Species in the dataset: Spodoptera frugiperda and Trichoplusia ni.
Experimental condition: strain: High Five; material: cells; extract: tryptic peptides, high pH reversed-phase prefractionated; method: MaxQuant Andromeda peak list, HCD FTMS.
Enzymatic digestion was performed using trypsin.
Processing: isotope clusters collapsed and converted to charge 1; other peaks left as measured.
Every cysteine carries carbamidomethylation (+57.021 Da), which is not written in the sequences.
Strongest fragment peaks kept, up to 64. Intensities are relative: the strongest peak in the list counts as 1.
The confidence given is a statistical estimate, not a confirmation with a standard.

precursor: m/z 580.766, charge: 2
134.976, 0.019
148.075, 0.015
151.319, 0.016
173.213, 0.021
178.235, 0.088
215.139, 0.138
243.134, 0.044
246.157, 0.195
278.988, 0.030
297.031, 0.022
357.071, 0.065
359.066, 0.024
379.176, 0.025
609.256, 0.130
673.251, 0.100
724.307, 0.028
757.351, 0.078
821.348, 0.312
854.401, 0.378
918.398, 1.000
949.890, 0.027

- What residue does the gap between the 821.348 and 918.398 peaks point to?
  The match is proline (P): gap 97.050, residue mass 97.053.

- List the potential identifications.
  LEPPDTM[Oxidation]DAR
Probability: 0.99

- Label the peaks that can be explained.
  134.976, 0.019 unknown
148.075, 0.015 unknown
151.319, 0.016 unknown
173.213, 0.021 unknown
178.235, 0.088 unknown
215.139, 0.138 a2
243.134, 0.044 b2
246.157, 0.195 y2
278.988, 0.030 unknown
297.031, 0.022 unknown
357.071, 0.065 unknown
359.066, 0.024 unknown
379.176, 0.025 unknown
609.256, 0.130 unknown
673.251, 0.100 int(PPDTM[Oxidation]D)
724.307, 0.028 unknown
757.351, 0.078 y7-CH4SO
821.348, 0.312 y7
854.401, 0.378 y8-CH4SO
918.398, 1.000 y8
949.890, 0.027 unknown

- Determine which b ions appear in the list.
  b2.